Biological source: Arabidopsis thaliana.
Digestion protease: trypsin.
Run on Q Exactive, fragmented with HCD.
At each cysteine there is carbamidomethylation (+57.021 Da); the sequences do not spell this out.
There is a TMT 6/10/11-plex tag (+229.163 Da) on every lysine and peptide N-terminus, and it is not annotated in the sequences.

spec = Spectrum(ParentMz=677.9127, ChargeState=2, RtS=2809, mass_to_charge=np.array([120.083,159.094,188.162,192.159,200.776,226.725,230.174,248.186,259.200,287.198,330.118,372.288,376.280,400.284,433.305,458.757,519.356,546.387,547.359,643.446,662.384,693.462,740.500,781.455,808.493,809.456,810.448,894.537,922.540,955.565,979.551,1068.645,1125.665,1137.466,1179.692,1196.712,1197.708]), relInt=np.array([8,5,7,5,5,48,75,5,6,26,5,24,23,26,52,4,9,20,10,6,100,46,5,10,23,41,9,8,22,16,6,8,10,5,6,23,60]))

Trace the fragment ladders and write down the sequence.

At charge 2+, a precursor m/z of 677.9127 gives a neutral mass of 1353.811 Da.

Series: y; read from: C-terminus; start: water plus a proton (19.018):
y1 376.280: +357.262 = K(+229.16)
y2 433.305: +57.025 = G
y3 546.387: +113.082 = L/I
y4 693.462: +147.075 = F
y5 808.493: +115.031 = D
y6 955.565: +147.072 = F
y7 1068.645: +113.080 = L/I
MH+ minus the last y ion: 286.17 = G with the terminal +229.16

We read the b series from the N-terminus, starting from a proton (1.007):
b1 287.198: +286.191 = G with the terminal +229.16
b2 400.284: +113.086 = L/I
b3 547.359: +147.075 = F
b4 662.384: +115.025 = D
b5 809.456: +147.072 = F
b6 922.540: +113.084 = L/I
b7 979.551: +57.011 = G
What remains between the final b ion and the whole peptide (MH+, less water)? 357.26 = K(+229.16)

The matched peptide is GLFDFLGK, calculated mass 1353.806 Da. The steps do not tell L from I, so the letters chosen there are not shown by the ladders.

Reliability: probable
Fragment annotation:
| m/z | ion |
|---|---|
| 120.083 | imm. F |
| 230.174 | intact tag |
| 259.200 | a1 |
| 287.198 | b1 |
| 372.288 | a2 |
| 376.280 | y1 |
| 400.284 | b2 |
| 433.305 | y2 |
| 519.356 | a3 |
| 546.387 | y3 |
| 547.359 | b3 |
| 662.384 | b4 |
| 693.462 | y4 |
| 781.455 | a5 |
| 808.493 | y5 |
| 809.456 | b5 |
| 810.448 | b5 isotope |
| 894.537 | a6 |
| 922.540 | b6 |
| 955.565 | y6 |
| 979.551 | b7 |
| 1068.645 | y7 |